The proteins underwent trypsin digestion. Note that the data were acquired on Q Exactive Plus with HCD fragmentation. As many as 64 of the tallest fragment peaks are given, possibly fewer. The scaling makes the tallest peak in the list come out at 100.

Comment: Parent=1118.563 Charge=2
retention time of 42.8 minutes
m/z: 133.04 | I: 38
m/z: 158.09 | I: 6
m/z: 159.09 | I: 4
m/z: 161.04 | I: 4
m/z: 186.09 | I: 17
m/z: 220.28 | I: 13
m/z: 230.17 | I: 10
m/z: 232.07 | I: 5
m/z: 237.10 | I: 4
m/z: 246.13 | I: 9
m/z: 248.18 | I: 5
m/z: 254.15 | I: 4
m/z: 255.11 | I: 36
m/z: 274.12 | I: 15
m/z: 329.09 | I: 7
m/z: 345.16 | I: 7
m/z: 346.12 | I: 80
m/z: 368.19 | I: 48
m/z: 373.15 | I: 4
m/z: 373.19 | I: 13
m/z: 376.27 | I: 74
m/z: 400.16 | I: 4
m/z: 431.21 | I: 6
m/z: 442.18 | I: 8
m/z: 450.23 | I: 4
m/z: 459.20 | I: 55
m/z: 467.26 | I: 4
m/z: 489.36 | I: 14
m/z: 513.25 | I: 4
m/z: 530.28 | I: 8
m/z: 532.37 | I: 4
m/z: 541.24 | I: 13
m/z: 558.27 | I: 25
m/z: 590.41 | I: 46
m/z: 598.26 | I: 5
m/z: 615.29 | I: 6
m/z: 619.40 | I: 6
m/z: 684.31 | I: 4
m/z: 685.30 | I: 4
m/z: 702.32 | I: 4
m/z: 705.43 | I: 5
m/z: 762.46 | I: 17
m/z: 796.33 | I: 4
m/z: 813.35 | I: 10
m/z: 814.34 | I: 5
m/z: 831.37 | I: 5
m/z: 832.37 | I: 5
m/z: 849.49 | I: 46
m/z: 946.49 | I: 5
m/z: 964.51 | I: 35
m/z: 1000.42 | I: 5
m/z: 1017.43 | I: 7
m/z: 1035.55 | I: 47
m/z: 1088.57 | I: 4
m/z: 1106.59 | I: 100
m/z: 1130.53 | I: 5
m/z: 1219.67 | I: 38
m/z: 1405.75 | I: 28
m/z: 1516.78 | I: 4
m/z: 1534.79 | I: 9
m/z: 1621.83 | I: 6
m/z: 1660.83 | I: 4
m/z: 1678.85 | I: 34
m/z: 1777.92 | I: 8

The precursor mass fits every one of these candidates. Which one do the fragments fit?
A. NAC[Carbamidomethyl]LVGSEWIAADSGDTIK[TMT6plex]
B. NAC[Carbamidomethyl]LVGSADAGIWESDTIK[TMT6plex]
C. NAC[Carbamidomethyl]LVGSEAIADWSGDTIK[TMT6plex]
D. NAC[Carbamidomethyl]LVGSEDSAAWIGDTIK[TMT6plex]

A
The b and y ions that match come to 23 for A, 14 for B, 19 for C and 17 for D.

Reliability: high
Explained peaks: 376.27 is y1, 489.36 is y2, 590.41 is y3, 705.43 is y4, 762.46 is y5, 849.49 is y6, 964.51 is y7, 1035.55 is y8, 1106.59 is y9, 1219.67 is y10, 1405.75 is y11, 1534.79 is y12, 1621.83 is y13, 1678.85 is y14, 1777.92 is y15, 186.09 is b2, 346.12 is b3, 459.20 is b4, 558.27 is b5, 615.29 is b6, 702.32 is b7, 831.37 is b8, 1130.53 is b10, 1088.57 is y9-H2O, 1516.78 is y12-H2O, 1660.83 is y14-H2O, 329.09 is b3-NH3, 442.18 is b4-NH3, 541.24 is b5-NH3, 598.26 is b6-NH3, 684.31 is b7-H2O, 685.30 is b7-NH3, 813.35 is b8-H2O, 814.34 is b8-NH3, 1000.42 is b9-NH3, 158.09 is a2, 431.21 is a4, 530.28 is a5, 232.07 is int(AC[Carbamidomethyl]), 246.13 is int(C[Carbamidomethyl]L-CO), 274.12 is int(C[Carbamidomethyl]L), 345.16 is int(AC[Carbamidomethyl]L), 373.19 is int(C[Carbamidomethyl]LV), 133.04 is C(cam) immonium, 159.09 is W immonium, 230.17 is tag ion, 832.37 is b8 13C